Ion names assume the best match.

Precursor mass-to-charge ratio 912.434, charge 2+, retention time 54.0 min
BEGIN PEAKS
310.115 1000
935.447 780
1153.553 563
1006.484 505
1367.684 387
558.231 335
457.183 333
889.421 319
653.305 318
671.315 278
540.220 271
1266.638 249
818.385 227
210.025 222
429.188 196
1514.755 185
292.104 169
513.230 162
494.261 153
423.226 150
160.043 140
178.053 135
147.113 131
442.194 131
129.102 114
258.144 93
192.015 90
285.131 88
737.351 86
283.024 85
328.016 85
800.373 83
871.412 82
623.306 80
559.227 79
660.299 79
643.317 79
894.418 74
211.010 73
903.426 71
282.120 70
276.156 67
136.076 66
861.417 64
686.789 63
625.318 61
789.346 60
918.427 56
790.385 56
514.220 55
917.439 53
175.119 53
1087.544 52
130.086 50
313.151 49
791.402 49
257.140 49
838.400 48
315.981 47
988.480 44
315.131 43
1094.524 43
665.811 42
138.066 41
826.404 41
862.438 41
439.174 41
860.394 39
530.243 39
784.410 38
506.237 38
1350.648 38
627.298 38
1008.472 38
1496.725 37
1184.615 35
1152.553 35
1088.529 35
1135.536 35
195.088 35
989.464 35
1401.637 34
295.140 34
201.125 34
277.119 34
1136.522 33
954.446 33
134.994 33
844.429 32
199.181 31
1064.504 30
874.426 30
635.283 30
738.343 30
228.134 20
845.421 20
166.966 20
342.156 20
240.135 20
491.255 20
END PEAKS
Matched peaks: [(147.113, "y1"), (276.156, "y2"), (423.226, "y3"), (494.261, "y4"), (623.306, "y5"), (737.351, "y6"), (838.400, "y7"), (935.447, "y8"), (1006.484, "y9"), (1153.553, "y10"), (1266.638, "y11"), (1367.684, "y12"), (1514.755, "y13"), (826.404, "y14^2+"), (310.115, "b3"), (457.183, "b4"), (558.231, "b5"), (671.315, "b6"), (818.385, "b7"), (889.421, "b8"), (665.811, "b12^2+"), (1401.637, "b13"), (129.102, "y1-H2O"), (130.086, "y1-NH3"), (258.144, "y2-H2O"), (917.439, "y8-H2O"), (918.427, "y8-NH3"), (988.480, "y9-H2O"), (989.464, "y9-NH3"), (1135.536, "y10-H2O"), (1136.522, "y10-NH3"), (1350.648, "y12-NH3"), (292.104, "b3-H2O"), (439.174, "b4-H2O"), (540.220, "b5-H2O"), (653.305, "b6-H2O"), (800.373, "b7-H2O"), (871.412, "b8-H2O"), (282.120, "a3"), (429.188, "a4"), (643.317, "a6"), (790.385, "a7"), (903.426, "parent-H2O^2+"), (195.088, "int. GH"), (277.119, "int. FE"), (295.140, "int. PTN-H2O"), (313.151, "int. PTN"), (315.131, "int. NEA"), (342.156, "int. GHF"), (442.194, "int. PTNE"), (513.230, "int. PTNEA"), (660.299, "int. PTNEAF")]
Rank 1: DGHFTLFAPTNEAFEK, confident
Chemical formula: C84H118N20O26; Matched intensity: 77%; Bonds covered: 14 of 15; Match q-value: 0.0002; From protein: Periostin (POSTN, Q15063); Organism: Homo sapiens; Measured neutral mass: 1822.853 Da; Residues whose order the peaks leave open: D1-G2

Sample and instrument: Biological source: Homo sapiens. Enzymatic digestion was performed using trypsin. The instrument used was Q Exactive.